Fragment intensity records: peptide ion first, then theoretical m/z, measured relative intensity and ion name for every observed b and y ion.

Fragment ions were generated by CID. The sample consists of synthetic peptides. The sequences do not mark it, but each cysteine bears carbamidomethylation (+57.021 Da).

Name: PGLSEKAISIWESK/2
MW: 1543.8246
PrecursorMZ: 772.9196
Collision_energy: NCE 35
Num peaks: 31
234.145 18 y(2)+
268.166 9 b(3)+
355.198 9 b(4)+
363.187 15 y(3)+
442.248 9 b(9)++
467.256 6 y(8)++
484.240 27 b(5)+
498.790 9 b(10)++
531.303 18 y(9)++
549.267 52 y(4)+
591.830 9 b(11)++
612.335 45 b(6)+
639.340 15 y(11)++
656.351 18 b(12)++
662.351 24 y(5)+
683.372 36 b(7)+
695.882 30 y(12)++
699.867 39 b(13)++
724.393 33 y(13)++
749.383 100 y(6)+
796.456 70 b(8)+
862.467 55 y(7)+
883.488 21 b(9)+
933.504 97 y(8)+
996.572 48 b(10)+
1061.599 52 y(9)+
1182.652 27 b(11)+
1190.642 18 y(10)+
1277.674 21 y(11)+
1311.694 55 b(12)+
1398.726 21 b(13)+

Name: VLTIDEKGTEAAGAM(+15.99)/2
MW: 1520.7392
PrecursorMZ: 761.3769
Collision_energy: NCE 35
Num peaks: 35
237.090 5 y(2)+
294.112 31 y(3)+
314.207 5 b(3)+
365.149 30 y(4)+
400.232 4 b(7)++
426.200 1 y(9)++
427.292 4 b(4)+
436.186 32 y(5)+
542.318 7 b(5)+
543.787 4 b(10)++
548.235 4 y(11)++
565.229 15 y(6)+
579.306 5 b(11)++
604.777 5 y(12)++
614.825 4 b(12)++
643.335 22 b(13)++
655.301 55 y(13)++
666.276 9 y(7)+
671.361 10 b(6)+
678.854 39 b(14)++
711.843 16 y(14)++
723.298 33 y(8)+
799.456 20 b(7)+
851.393 10 y(9)+
856.477 6 b(8)+
957.525 23 b(9)+
980.435 22 y(10)+
1086.568 51 b(10)+
1095.462 41 y(11)+
1157.605 50 b(11)+
1208.546 10 y(12)+
1228.642 100 b(12)+
1285.663 16 b(13)+
1309.594 16 y(13)+
1356.701 48 b(14)+

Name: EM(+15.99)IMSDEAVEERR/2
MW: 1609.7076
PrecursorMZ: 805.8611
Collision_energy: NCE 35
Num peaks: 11
331.220 11 y(2)+
444.730 17 y(7)++
460.263 22 y(3)+
502.244 6 y(8)++
545.760 6 y(9)++
723.269 11 b(6)+
741.340 100 y(12)++
759.411 17 y(6)+
888.453 33 y(7)+
1151.459 6 b(10)+
1436.603 6 b(12)+